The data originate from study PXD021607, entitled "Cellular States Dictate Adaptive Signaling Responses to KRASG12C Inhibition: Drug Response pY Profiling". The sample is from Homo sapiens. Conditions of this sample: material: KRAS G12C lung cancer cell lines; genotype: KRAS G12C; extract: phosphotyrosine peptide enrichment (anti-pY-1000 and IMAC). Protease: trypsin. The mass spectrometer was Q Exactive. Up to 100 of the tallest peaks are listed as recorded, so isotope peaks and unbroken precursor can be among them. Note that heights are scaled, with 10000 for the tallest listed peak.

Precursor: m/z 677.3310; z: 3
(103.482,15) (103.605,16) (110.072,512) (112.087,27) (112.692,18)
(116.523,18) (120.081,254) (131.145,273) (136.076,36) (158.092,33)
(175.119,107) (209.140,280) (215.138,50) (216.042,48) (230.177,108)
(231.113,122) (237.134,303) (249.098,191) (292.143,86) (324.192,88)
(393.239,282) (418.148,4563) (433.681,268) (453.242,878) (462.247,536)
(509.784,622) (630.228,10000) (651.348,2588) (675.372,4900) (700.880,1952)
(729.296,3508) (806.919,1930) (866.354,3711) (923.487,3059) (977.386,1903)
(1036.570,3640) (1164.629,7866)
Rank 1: [+229.1629]-YGPQFTLQHVPDY[+79.9663]R (99%)
Elemental formula: C88[13C]4H134N22[15N]O27P
Calculated mass: 2028.9662 Da
Precursor mass error: +2.5 ppm
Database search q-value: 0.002
Stretches of unproven order: G2-Q4, F5-T6, P11-D12
Peak labels: [(630.228, "y(4)"), (1164.629, "b(8)"), (675.372, "b(4)"), (418.148, "y(2)"), (866.354, "y(6)"), (1036.570, "b(7)"), (729.296, "y(5)"), (923.487, "b(6)"), (651.348, "b(9)^2"), (700.880, "b(10)^2"), (806.919, "b(12)^2"), (977.386, "y(7)-17"), (462.247, "int QHVP"), (110.072, "imm(H)"), (237.134, "int HV"), (393.239, "b(1)"), (209.140, "int HV-28"), (131.145, "tag reporter"), (433.681, "y(6)^2"), (120.081, "imm(F)"), (175.119, "y(1)"), (215.138, "int TL"), (216.042, "imm(Y(ph))"), (136.076, "imm(Y)"), (158.092, "y(1)-17"), (112.087, "imm(R-17)")]